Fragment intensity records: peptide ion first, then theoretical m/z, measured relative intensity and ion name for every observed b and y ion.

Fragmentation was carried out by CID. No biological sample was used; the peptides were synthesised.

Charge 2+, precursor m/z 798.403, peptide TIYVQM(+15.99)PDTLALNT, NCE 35
234.108,3 [y(2)]
347.193,6 [y(3)]
378.202,15 [b(3)]
418.230,6 [y(4)]
477.271,17 [b(4)]
531.314,3 [y(5)]
605.329,20 [b(5)]
632.361,3 [y(6)]
752.365,100 [b(6)]
844.441,78 [y(8)]
964.444,6 [b(8)]
991.477,22 [y(9)]
1065.492,8 [b(9)]
1119.535,16 [y(10)]
1178.576,29 [b(10)]
1218.604,8 [y(11)]
1249.613,31 [b(11)]
1362.697,44 [b(12)]

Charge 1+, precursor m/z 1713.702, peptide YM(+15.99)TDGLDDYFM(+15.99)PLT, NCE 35
527.181,2 [b(4)]
624.306,4 [y(5)]
697.286,2 [b(6)]
787.370,7 [y(6)]
812.313,8 [b(7)]
902.396,5 [y(7)]
927.340,14 [b(8)]
1017.423,5 [y(8)]
1090.403,15 [b(9)]
1130.507,3 [y(9)]
1187.529,27 [y(10)]
1237.472,36 [b(10)]
1302.556,67 [y(11)]
1384.507,100 [b(11)]
1403.604,14 [y(12)]
1481.560,3 [b(12)]
1550.639,1 [y(13)]
1594.644,71 [b(13)]

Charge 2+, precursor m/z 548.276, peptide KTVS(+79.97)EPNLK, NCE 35
230.150,8 [b(2)]
260.197,6 [y(2)]
300.671,1 [y(5)^2]
313.133,1 [b(5)^2]
329.218,10 [b(3)]
374.240,4 [y(3)]
384.170,2 [y(6)^2]
418.681,2 [b(7)^2]
433.705,2 [y(7)^2]
471.293,100 [y(4)]
475.223,5 [b(8)^2]
484.228,5 [y(8)^2]
496.217,5 [b(4)]
600.335,35 [y(5)]
625.259,23 [b(5)]
722.312,3 [b(6)]
767.333,26 [y(6)]
836.355,9 [b(7)]
866.402,11 [y(7)]
949.439,30 [b(8)]
967.450,32 [y(8)]

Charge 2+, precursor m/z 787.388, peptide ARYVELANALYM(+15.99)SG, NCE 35
310.107,16 [y(3)]
391.209,4 [b(3)]
473.170,34 [y(4)]
490.277,13 [b(4)]
494.764,4 [b(9)^2]
551.306,4 [b(10)^2]
586.254,22 [y(5)]
619.320,25 [b(5)]
632.838,8 [b(11)^2]
657.291,22 [y(6)]
706.356,55 [b(12)^2]
732.404,42 [b(6)]
749.872,30 [b(13)^2]
751.869,4 [y(13)^2]
771.334,24 [y(7)]
803.441,46 [b(7)]
842.371,18 [y(8)]
917.484,30 [b(8)]
955.455,14 [y(9)]
988.521,49 [b(9)]
1084.498,16 [y(10)]
1101.605,100 [b(10)]
1183.566,3 [y(11)]
1264.668,46 [b(11)]
1346.630,4 [y(12)]
1411.704,3 [b(12)]

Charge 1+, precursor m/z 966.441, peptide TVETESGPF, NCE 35
320.160,9 [y(3)]
330.166,4 [b(3)]
407.193,11 [y(4)]
431.214,5 [b(4)]
536.235,25 [y(5)]
560.256,34 [b(5)]
637.283,57 [y(6)]
647.288,25 [b(6)]
704.310,100 [b(7)]
766.325,57 [y(7)]
801.362,23 [b(8)]

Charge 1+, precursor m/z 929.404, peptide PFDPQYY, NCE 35
360.155,8 [b(3)]
457.208,2 [b(4)]
473.203,1 [y(3)]
570.256,60 [y(4)]
585.267,17 [b(5)]
685.283,12 [y(5)]
748.330,100 [b(6)]

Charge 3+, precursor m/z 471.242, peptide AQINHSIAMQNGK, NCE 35
200.103,10 [b(2)]
289.142,2 [y(5)^2]
313.187,2 [b(3)]
318.177,1 [y(3)]
324.660,10 [y(6)^2]
326.164,1 [b(6)^2]
382.706,7 [b(7)^2]
418.225,4 [b(8)^2]
446.236,6 [y(4)]
483.745,2 [b(9)^2]
493.248,3 [y(9)^2]
550.269,10 [y(10)^2]
577.276,10 [y(5)]
606.811,100 [y(11)^2]
633.306,1 [b(12)^2]
648.313,25 [y(6)]
651.321,3 [b(6)]
670.841,2 [y(12)^2]
761.397,1 [y(7)]
764.405,5 [b(7)]
835.442,1 [b(8)]

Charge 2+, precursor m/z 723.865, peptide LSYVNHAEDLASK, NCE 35
234.145,15 [y(2)]
305.182,12 [y(3)]
364.187,10 [b(3)]
418.266,62 [y(4)]
435.719,14 [y(8)^2]
463.255,6 [b(4)]
492.741,18 [y(9)^2]
515.235,4 [b(9)^2]
533.293,27 [y(5)]
542.275,23 [y(10)^2]
571.777,2 [b(10)^2]
577.298,5 [b(5)]
623.807,100 [y(11)^2]
650.812,2 [b(12)^2]
662.336,23 [y(6)]
667.323,28 [y(12)^2]
714.357,60 [b(6)]
733.373,41 [y(7)]
785.394,14 [b(7)]
870.432,60 [y(8)]
914.437,15 [b(8)]
984.474,100 [y(9)]
1029.464,70 [b(9)]
1083.543,26 [y(10)]
1142.548,18 [b(10)]
1213.585,32 [b(11)]
1246.606,8 [y(11)]
1300.617,10 [b(12)]
1333.638,1 [y(12)]